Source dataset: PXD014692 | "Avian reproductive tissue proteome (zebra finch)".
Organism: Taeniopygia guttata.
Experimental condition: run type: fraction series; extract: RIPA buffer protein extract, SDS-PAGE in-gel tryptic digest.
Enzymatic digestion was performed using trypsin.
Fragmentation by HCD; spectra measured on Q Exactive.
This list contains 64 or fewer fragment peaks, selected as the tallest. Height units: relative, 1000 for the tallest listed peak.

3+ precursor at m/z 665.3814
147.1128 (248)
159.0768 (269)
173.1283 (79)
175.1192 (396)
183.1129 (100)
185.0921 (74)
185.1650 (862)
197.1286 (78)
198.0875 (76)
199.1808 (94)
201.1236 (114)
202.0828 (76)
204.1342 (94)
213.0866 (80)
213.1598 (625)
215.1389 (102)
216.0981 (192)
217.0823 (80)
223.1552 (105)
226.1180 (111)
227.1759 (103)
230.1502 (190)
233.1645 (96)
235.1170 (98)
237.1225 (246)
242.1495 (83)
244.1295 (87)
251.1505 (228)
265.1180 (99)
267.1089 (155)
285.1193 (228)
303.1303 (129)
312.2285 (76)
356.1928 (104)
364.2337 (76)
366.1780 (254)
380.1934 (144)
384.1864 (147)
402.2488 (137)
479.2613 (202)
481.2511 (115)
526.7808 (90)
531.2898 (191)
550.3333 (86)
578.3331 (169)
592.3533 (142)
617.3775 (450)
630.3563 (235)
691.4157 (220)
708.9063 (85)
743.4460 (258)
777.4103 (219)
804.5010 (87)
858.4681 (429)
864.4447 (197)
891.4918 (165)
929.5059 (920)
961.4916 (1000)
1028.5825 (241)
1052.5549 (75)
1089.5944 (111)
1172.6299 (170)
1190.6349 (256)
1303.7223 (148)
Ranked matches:
#1 IVVEHLITKPSC(cam)PVFVR | 0.99
Mods: carbamidomethylation on C12; Elemental formula: C92H152N24O23S; Calculated mass: 1993.1183 Da; Error: +2.0 ppm; Matched intensity: 57%; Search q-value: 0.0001; From protein: Transmembrane protein 33 (TMEM33, A0A674HR86); Protein positions: 214-230; Organism: Taeniopygia guttata; Neutral mass: 1993.122 Da
Matched peaks: 175.1192 -> y1; 617.3775 -> y5; 777.4103 -> y6; 864.4447 -> y7; 961.4916 -> y8; 481.2511 -> y8^2; 1089.5944 -> y9; 1190.6349 -> y10; 1303.7223 -> y11; 708.9063 -> y12^2; 891.4918 -> y15^2; 213.1598 -> b2; 312.2285 -> b3; 578.3331 -> b5; 691.4157 -> b6; 804.5010 -> b7; 1172.6299 -> y10-H2O; 185.1650 -> a2; 550.3333 -> a5; 185.0921 -> int. PS; 197.1286 -> int. PV; 199.1808 -> int. LI-CO; 215.1389 -> int. IT; 223.1552 -> int. HL-CO; 227.1759 -> int. LI; 230.1502 -> int. TK; 251.1505 -> int. HL; 267.1089 -> int. EH; 364.2337 -> int. HLI; 366.1780 -> int. VEH; 380.1934 -> int. EHL; 479.2613 -> int. VEHL